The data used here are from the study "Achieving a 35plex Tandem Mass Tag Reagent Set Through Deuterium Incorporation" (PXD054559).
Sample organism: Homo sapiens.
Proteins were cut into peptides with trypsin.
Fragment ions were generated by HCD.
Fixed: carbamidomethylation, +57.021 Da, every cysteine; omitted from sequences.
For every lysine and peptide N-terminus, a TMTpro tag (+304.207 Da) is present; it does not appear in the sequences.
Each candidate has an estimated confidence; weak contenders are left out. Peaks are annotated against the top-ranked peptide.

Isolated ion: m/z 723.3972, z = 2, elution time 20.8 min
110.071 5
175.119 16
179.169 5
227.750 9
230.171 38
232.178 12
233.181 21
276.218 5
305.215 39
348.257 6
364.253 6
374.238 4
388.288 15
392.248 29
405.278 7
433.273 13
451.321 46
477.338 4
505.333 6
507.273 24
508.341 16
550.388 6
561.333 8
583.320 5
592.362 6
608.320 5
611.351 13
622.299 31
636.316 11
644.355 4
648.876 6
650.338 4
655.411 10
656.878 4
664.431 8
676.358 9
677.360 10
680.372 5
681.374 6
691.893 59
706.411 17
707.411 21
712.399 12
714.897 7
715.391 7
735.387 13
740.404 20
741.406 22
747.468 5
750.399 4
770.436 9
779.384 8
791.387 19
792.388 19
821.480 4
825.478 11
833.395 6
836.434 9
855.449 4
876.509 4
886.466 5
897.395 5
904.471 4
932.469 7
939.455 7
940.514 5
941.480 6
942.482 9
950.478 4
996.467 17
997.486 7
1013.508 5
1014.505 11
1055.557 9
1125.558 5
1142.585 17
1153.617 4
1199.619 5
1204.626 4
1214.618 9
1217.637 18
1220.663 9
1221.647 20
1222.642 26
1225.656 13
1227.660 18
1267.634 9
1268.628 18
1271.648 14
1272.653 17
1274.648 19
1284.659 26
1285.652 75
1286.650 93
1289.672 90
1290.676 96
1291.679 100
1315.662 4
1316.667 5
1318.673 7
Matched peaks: 451.321 (y1), 508.341 (y2), 655.411 (y3), 770.436 (y4), 433.273 (b1), 561.333 (b2), 676.358 (b3), 791.387 (b4), 405.278 (a1), 305.215 (whole tag), 792.388 (b4 M+1)
Sequence: QQDDFGK (prob. 90%)
Chemical formula: C51[13C]14H102N12[15N]4O20 | Calculated mass: 1444.7807 Da | Mass error: -0.6 ppm | Intensity explained: 12% | Cleavages seen: 6 of 6 | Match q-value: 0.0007 | Residues whose order the peaks leave open: none